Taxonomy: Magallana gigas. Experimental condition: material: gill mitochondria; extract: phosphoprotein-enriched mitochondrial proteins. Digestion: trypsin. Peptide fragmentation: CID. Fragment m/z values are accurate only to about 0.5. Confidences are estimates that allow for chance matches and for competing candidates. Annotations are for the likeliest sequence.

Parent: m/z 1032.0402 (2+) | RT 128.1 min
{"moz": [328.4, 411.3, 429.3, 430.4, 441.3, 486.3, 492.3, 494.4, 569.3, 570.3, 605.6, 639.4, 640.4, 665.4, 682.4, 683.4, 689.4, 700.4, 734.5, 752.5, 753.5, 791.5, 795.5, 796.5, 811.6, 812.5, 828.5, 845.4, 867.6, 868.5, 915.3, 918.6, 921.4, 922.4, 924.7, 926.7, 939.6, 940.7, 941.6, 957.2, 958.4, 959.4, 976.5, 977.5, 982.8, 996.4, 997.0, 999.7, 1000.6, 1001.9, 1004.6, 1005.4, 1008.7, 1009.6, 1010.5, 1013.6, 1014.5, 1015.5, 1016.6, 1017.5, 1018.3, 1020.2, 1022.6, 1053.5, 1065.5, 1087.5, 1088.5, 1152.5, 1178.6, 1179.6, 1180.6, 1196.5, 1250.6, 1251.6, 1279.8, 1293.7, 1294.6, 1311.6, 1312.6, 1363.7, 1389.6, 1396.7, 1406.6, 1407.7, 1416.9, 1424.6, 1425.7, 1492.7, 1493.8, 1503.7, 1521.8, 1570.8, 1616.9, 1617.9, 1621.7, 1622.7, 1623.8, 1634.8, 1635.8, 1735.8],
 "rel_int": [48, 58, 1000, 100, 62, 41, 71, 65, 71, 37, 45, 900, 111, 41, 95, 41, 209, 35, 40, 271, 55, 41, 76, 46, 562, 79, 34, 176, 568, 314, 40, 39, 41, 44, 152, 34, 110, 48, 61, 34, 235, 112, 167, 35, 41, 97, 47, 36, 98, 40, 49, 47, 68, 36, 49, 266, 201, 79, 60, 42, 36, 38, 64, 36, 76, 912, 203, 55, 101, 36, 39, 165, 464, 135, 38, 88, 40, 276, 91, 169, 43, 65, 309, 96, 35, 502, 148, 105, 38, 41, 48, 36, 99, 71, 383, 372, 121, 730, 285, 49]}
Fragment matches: b3 (328.4); y5-H2O (411.3); y5 (429.3); y5 isotope (430.4); y7 (639.4); y7 isotope (640.4); b6-H2O (682.4); b6 (700.4); y8-H2O (734.5); y8 (752.5); y8 isotope (753.5); b7-H2O (795.5); y15++ (811.6); y9 (867.6); y9 isotope (868.5); b8-H2O (958.4); b8 (976.5); b8 isotope (977.5); y10-NH3 (1013.6); y10-NH3 isotope (1014.5); y11 (1087.5); y11 isotope (1088.5); b10-H2O (1178.6); b10 (1196.5); y12 (1250.6); y12 isotope (1251.6); b11-H2O (1293.7); b11 (1311.6); b11 isotope (1312.6); y13 (1363.7); a12 (1396.7); b12-H2O (1406.6); b12 (1424.6); b12 isotope (1425.7); y14 (1492.7); b13-H2O (1503.7); b13 (1521.8); b14-H2O (1616.9); y15 (1621.7); y15 isotope (1622.7); b14 (1634.8); b14 isotope (1635.8); y16 (1735.8)
Proposed sequence: ITINEELYGYDIPIPGGAK
Match probability: 99%
Alternative assignments: nothing close
Elemental formula: C95H147N21O30
Calculated monoisotopic mass: 2062.0623 Da
Matched intensity: 76%
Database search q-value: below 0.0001
Measured neutral mass: 2062.066 Da